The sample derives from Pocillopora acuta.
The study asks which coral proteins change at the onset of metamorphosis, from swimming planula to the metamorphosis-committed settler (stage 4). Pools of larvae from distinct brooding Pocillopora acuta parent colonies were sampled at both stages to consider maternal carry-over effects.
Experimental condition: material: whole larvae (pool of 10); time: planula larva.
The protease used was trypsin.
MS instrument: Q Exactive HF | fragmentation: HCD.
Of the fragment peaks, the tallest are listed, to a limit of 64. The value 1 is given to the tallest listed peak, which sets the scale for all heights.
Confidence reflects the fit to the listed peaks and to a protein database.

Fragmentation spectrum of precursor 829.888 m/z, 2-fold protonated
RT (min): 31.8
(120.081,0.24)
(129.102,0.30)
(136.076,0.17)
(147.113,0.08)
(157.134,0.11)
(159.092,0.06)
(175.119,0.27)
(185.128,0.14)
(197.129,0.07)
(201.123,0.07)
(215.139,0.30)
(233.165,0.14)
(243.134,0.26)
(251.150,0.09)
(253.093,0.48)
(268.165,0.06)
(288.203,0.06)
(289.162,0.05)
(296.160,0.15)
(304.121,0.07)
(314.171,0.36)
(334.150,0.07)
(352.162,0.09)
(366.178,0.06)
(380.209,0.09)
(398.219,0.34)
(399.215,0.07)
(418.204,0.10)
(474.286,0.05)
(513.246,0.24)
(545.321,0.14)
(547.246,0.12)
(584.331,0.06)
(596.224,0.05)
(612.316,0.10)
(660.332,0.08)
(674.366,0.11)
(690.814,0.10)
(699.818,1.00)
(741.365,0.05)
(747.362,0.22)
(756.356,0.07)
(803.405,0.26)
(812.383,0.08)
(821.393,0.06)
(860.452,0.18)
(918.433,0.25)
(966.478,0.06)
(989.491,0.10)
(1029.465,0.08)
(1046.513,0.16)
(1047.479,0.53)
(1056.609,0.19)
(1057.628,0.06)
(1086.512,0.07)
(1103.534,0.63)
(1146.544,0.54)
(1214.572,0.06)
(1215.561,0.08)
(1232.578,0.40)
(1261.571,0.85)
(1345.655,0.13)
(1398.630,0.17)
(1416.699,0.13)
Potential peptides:
1. FLHDVEDEEAWIR | very likely, 90%
Mods: none | Share of listed intensity explained: 56% | Bond coverage: 12 of 12 | Precursor neutral mass: 1657.761 Da | Stretches of unproven order: none
Assignments: 175.12 -> y1+ | 288.20 -> y2+ | 474.29 -> y3+ | 545.32 -> y4+ | 674.37 -> y5+ | 803.41 -> y6+ | 918.43 -> y7+ | 1047.48 -> y8+ | 1146.54 -> y9+ | 1261.57 -> y10+ | 1398.63 -> y11+ | 699.82 -> y11++ | 756.36 -> y12++ | 398.22 -> b3+ | 513.25 -> b4+ | 612.32 -> b5+ | 1029.47 -> y8-H2O+ | 690.81 -> y11-H2O++ | 747.36 -> y12-H2O++ | 380.21 -> b3-H2O+ | 233.17 -> a2+ | 251.15 -> internal LH | 253.09 -> internal HD | 352.16 -> internal HDV | 366.18 -> internal LHD | 120.08 -> imm F | 159.09 -> imm W